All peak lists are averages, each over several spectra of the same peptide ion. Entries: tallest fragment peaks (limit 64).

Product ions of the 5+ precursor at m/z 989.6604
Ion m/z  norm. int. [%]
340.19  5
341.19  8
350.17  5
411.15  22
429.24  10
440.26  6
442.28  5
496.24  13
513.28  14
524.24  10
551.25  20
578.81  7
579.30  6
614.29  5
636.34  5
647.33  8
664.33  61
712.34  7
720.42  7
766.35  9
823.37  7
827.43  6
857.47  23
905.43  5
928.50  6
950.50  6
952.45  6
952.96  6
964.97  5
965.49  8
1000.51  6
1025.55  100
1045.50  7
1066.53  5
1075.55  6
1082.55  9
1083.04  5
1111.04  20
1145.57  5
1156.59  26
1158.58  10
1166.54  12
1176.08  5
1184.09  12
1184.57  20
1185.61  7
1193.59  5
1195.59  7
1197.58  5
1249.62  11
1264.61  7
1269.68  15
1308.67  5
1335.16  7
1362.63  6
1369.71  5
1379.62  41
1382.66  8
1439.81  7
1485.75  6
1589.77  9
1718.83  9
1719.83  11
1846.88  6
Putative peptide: Q(-17.03)SPDINQGVDRADPLEQGAGDQ(+0.98)GLMFGYATN(+0.98)ETDVLMPAPITYAHR (40%) or Q(-17.03)SPDIN(+0.98)QGVDRADPLEQGAGDQGLMFGYATN(+0.98)ETDVLMPAPITYAHR (40%) or Q(-17.03)SPDINQGVDRADPLEQ(+0.98)GAGDQGLMFGYATN(+0.98)ETDVLMPAPITYAHR (10%)
Too few site-determining ions to place the modification firmly.
From protein: S-adenosylmethionine synthase (metK, P0A817) | Protein positions: 99-144 | Taxon: Escherichia coli
Interpreted peaks (best match): 340.19 int(PLE), 411.15 b4, 429.24 y7^2+, 496.24 a5, 513.28 y9^2+, 524.24 b5, 578.81 y10^2+, 579.30 y10^2+ M+1, 647.33 y5, 766.35 b7, 823.37 b8, 857.47 y7, 905.43 b9-NH3, 928.50 y8, 952.45 b18^2+, 952.96 b18^2+ M+1, 965.49 y17^2+, 1025.55 y9, 1082.55 y19^2+, 1083.04 y19^2+ M+1, 1111.04 y20^2+, 1156.59 y10, 1176.08 y21-NH3^2+, 1184.57 y21^2+, 1193.59 b11, 1264.61 b12, 1269.68 y11, 1335.16 y24^2+, 1362.63 b26^2+, 1379.62 b13, 1382.66 b27-NH3^2+, 1589.77 b15, 1718.83 b16, 1719.83 b16 M+1, 1846.88 b17

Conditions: The sample material stems from Escherichia coli. Fragmentation technique: HCD.